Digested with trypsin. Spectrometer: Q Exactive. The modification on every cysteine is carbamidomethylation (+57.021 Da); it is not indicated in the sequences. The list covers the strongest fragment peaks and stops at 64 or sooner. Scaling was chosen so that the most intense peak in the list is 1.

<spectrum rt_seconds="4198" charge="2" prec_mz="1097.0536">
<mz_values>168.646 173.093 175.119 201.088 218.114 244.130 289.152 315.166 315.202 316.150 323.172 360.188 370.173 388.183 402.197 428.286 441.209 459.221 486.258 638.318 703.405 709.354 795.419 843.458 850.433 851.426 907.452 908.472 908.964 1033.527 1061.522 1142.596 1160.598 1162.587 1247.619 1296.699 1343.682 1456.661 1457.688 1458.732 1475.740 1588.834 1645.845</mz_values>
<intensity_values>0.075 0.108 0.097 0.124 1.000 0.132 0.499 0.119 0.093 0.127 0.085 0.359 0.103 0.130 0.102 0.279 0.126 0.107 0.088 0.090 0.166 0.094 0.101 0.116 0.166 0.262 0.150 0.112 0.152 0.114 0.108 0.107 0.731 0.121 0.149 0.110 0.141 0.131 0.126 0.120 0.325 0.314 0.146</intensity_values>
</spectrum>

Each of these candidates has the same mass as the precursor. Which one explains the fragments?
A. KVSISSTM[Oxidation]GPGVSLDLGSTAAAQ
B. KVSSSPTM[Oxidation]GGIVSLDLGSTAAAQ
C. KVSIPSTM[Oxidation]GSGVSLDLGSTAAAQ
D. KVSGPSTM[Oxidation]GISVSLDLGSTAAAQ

(A)
b and y ions with a match: 16 for A, 11 for B, 12 for C and 11 for D.

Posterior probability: 0.99
Fragment annotation: y2 218.114, y3 289.152, y4 360.188, y11 1033.527, y15 1343.682, b3 315.202, b4 428.286, b7 703.405, b8 850.433, b9 907.452, b11 1061.522, b12 1160.598, b13 1247.619, b15 1475.740, b16 1588.834, b17 1645.845, y2-NH3 201.088, b9-CH4SO 843.458, b12-H2O 1142.596, b15-NH3 1458.732, b19-H2O^2+ 908.472, b19-NH3^2+ 908.964, internal TA 173.093, internal GVS 244.130, internal TAAA 315.166, internal SLD 316.150